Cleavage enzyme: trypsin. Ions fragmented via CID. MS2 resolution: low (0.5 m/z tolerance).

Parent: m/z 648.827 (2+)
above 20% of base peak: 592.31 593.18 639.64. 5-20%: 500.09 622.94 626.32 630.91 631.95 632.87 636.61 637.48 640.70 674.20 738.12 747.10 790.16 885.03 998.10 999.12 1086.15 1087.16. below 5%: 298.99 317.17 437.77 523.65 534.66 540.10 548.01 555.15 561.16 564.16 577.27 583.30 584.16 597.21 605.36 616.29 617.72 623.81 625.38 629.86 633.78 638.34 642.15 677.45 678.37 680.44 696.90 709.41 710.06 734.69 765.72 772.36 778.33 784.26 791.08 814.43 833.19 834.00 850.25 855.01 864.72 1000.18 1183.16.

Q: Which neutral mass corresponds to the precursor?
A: 1295.639 Da. Working: subtract the proton mass 1.00728 from the m/z, then multiply by 2.

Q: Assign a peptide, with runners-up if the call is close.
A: IPSNFDAYLEK 98%

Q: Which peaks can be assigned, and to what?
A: 622.94 [y5], 738.12 [y6], 885.03 [y7], 999.12 [y8], 1086.15 [y9], 1183.16 [y10], 592.31 [y10++], 674.20 [b6], 639.64 [parent-H2O++], 623.81 [y5 isotope], 1000.18 [y8 isotope], 1087.16 [y9 isotope]

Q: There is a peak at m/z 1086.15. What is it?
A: m/z 1086.15 is labelled y9, which refers to the last 9 residues (SNFDAYLEK), charge 1+.

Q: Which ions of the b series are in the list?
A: b6.